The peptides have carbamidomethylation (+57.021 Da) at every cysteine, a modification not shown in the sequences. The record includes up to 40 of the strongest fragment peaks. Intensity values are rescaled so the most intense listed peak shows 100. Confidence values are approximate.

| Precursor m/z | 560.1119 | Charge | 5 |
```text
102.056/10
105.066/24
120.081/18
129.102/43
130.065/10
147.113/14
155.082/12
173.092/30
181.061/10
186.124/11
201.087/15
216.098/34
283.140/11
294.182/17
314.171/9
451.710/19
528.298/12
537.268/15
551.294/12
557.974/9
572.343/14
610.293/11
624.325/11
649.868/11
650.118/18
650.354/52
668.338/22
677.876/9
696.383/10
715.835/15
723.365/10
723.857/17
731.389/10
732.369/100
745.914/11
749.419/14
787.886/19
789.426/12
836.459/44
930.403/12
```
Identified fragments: y1 (147.11), y5 (572.34), y10^2 (624.33), y12^2 (731.39), y14^2 (836.46), y14^3 (557.97), b2 (201.09), y1-H2O (129.10), a2 (173.09), E immonium (102.06), F immonium (120.08)
Putative peptide: AENGKLVIN(+0.98)GKPITIFQERDPTNIK, probability 40%; else AEN(+0.98)GKLVINGKPITIFQERDPTNIK, probability 40%; else another sequence or form, probability 20%
Measured neutral mass: 2795.523 Da

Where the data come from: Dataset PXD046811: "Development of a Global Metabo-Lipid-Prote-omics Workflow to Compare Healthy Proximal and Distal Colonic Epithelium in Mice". The sample is from Mus musculus. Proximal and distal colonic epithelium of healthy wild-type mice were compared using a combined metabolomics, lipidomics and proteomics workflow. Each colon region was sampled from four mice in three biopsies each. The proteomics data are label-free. Conditions of this sample: genotype: wild type; health: healthy. The protease used was trypsin. Mass spectrometer Q Exactive HF-X, fragmentation HCD.